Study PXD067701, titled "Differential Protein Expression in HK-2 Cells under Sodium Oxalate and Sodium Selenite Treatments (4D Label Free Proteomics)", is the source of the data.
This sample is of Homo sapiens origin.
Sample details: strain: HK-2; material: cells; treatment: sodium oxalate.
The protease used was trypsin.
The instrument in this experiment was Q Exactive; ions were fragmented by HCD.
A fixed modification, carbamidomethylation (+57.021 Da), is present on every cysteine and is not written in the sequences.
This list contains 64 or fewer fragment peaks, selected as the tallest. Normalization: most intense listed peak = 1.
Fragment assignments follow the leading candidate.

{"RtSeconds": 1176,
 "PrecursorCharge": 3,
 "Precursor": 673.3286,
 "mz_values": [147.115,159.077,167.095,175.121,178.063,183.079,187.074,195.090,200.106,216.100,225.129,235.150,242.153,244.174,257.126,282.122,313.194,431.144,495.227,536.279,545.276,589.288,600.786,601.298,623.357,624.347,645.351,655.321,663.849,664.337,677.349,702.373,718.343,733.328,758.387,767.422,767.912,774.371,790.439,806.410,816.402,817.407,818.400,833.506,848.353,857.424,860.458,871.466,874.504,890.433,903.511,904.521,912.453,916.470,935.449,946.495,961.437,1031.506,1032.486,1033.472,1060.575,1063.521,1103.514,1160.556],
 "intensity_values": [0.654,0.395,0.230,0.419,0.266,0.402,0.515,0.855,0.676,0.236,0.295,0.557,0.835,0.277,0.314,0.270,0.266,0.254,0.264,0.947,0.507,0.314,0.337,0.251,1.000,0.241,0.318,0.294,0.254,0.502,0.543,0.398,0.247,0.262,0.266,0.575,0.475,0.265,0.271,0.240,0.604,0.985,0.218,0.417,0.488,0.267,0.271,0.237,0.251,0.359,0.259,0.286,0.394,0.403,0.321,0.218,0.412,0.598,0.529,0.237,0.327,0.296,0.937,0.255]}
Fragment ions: 147.115 (y1 +K), 1060.575 (y10), 912.453 (y16^2+), 195.090 (b2 +GH), 167.095 (a2)
Putative IDs:
1. GHFGCVYHGTLLDNDGKK: weak, 60%
Observed mass: 2016.964 Da